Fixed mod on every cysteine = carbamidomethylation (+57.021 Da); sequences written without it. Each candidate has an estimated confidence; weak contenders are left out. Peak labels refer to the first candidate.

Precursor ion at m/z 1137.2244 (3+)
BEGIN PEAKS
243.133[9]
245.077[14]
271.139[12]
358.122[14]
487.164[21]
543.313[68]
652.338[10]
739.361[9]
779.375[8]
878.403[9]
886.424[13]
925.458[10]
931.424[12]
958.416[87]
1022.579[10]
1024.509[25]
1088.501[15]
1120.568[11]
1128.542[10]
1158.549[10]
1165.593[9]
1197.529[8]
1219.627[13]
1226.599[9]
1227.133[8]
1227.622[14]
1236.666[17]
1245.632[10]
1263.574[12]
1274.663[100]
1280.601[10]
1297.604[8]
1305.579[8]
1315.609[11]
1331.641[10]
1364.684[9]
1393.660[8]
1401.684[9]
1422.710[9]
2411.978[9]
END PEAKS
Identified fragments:
* 543.313 = y5
* 925.458 = y8 +MNH
* 1024.509 = y9 +V
* 1236.666 = y11 +VI
* 1226.599 = y22 2+
* 271.139 = b3 +GNV
* 958.416 = b10
* 1280.601 = b13 +PPK
* 1120.568 = y10-NH3
* 1219.627 = y11-NH3
* 1263.574 = b13-NH3
* 243.133 = internal EI
Top hit: GNVAGDSKNDPPKEAESFMAQVIVMNHPGEIK - 60%
Neutral mass: 3408.651 Da

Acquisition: The sample was obtained from Schistosoma mansoni. Sample conditions: material: male posterior third (back end); time: adult, 45 days after mouse infection; sex: male. The peptides come from proteins digested with trypsin.